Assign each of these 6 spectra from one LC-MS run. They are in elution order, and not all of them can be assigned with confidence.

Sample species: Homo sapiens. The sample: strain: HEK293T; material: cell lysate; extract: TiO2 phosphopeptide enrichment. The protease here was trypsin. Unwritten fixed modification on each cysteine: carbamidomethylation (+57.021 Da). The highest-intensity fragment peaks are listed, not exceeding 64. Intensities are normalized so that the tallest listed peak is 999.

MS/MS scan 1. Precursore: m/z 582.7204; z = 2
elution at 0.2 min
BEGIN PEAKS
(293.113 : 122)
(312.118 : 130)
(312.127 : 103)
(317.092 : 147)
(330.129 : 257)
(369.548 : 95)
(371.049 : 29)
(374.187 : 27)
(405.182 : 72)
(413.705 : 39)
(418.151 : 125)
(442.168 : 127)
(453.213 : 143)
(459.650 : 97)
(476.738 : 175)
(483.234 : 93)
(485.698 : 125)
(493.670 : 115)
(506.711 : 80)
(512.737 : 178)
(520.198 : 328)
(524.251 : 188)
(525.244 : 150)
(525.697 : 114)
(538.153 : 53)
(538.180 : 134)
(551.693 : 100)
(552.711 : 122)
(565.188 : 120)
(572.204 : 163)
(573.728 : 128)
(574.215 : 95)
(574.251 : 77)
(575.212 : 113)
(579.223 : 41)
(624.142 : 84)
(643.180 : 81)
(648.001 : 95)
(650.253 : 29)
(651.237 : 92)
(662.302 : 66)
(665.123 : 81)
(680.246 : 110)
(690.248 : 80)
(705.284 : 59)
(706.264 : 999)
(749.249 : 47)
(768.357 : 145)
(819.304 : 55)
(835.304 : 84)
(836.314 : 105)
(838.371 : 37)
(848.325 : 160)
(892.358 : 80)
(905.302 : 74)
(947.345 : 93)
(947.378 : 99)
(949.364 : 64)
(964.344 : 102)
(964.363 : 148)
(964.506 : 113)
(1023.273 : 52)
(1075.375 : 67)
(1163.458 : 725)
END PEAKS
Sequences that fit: no confident match

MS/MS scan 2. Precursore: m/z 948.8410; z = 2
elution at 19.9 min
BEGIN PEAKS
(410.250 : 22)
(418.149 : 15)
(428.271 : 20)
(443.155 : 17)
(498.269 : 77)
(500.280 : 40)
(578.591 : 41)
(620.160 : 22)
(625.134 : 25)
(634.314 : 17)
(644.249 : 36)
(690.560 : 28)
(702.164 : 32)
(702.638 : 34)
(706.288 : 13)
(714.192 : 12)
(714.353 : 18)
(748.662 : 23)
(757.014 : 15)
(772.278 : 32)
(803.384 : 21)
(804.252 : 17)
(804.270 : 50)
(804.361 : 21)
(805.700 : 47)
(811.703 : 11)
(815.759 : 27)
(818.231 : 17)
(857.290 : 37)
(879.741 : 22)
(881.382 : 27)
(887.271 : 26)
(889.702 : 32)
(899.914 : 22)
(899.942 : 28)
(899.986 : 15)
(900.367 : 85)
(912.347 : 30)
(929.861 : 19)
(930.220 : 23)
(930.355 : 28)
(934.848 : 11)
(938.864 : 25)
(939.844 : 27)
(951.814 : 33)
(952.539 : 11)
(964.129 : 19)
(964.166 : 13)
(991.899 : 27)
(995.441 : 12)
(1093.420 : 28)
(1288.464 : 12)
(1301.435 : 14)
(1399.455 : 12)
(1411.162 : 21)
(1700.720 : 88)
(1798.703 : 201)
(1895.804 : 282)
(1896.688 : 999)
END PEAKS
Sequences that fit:
  ACGYVVCARCS(ph)DY(ph)R | unlikely, 15%
  ACGY(ph)VVCARCSDY(ph)R | unlikely, 15%
The site of the modification is ambiguous.
Ion assignments (top candidate):
939.844 prec-H2O++
881.382 b8
418.149 y2

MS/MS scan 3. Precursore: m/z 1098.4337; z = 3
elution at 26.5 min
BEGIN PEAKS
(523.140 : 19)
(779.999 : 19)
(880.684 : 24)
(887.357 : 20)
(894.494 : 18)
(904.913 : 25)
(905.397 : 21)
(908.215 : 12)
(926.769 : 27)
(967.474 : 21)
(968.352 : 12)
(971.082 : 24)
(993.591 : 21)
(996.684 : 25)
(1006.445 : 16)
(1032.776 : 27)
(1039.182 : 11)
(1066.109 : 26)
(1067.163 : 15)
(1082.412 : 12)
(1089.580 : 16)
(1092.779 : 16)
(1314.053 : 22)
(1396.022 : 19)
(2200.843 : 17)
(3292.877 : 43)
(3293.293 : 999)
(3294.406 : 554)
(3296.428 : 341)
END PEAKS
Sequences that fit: unknown

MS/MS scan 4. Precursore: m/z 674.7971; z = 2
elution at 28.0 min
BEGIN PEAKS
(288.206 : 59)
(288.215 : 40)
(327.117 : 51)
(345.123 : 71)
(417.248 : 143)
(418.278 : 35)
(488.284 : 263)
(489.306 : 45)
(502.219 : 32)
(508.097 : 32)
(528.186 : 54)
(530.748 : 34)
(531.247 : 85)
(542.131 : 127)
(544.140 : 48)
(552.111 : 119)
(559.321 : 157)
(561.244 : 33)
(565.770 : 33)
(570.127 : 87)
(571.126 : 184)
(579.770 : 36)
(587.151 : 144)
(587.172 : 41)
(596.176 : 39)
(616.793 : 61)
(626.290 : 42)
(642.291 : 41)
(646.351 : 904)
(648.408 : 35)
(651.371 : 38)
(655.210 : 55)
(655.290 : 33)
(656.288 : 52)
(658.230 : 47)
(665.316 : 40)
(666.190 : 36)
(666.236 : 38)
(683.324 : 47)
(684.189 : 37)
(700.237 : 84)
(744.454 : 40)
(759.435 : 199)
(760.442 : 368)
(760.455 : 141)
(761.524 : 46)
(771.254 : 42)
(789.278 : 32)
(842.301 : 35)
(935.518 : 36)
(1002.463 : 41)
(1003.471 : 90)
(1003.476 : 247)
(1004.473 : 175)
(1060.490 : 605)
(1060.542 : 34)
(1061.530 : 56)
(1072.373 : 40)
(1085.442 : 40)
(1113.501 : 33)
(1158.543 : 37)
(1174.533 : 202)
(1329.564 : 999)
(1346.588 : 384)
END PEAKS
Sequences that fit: not identified

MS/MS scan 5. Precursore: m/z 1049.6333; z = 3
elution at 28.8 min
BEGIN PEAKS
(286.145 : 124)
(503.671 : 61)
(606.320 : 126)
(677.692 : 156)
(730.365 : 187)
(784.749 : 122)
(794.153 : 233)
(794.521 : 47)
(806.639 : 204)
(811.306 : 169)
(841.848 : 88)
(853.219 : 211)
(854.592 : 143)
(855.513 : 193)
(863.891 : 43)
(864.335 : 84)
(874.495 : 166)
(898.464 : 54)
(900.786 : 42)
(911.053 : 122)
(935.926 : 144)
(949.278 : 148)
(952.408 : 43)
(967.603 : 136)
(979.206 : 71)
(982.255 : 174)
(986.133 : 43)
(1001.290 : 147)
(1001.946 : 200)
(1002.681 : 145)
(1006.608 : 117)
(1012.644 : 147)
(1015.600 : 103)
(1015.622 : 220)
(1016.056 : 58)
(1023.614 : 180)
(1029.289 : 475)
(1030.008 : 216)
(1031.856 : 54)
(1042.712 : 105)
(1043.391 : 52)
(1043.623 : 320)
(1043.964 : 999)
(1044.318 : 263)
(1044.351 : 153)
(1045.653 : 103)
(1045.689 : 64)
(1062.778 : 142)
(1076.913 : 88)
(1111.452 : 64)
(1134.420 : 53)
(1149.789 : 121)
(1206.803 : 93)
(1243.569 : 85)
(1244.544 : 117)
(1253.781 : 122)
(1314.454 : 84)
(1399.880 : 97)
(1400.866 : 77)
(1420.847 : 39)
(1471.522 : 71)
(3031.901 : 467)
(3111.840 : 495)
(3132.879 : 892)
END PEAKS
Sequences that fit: no confident match

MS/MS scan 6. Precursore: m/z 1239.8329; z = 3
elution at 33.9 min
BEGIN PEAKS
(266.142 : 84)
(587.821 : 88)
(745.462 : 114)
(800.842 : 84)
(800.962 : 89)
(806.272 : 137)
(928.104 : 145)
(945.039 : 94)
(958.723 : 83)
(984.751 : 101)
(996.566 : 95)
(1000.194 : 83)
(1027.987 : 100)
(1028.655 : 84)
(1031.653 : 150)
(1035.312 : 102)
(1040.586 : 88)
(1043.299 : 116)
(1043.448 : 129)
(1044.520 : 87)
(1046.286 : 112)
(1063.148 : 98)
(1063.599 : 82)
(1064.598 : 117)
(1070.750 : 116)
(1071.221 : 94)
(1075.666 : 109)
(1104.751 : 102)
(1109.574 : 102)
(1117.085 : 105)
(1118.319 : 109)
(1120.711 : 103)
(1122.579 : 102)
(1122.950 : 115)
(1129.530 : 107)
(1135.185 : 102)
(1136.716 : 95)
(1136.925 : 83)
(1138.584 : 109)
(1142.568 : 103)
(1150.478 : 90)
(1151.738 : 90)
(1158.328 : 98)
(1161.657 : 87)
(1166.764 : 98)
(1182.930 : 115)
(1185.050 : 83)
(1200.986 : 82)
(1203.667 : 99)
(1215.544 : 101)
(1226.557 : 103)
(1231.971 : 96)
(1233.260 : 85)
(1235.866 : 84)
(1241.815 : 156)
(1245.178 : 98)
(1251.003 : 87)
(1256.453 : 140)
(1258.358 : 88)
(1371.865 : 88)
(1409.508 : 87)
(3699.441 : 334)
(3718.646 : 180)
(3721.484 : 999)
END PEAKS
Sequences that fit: no peptide assigned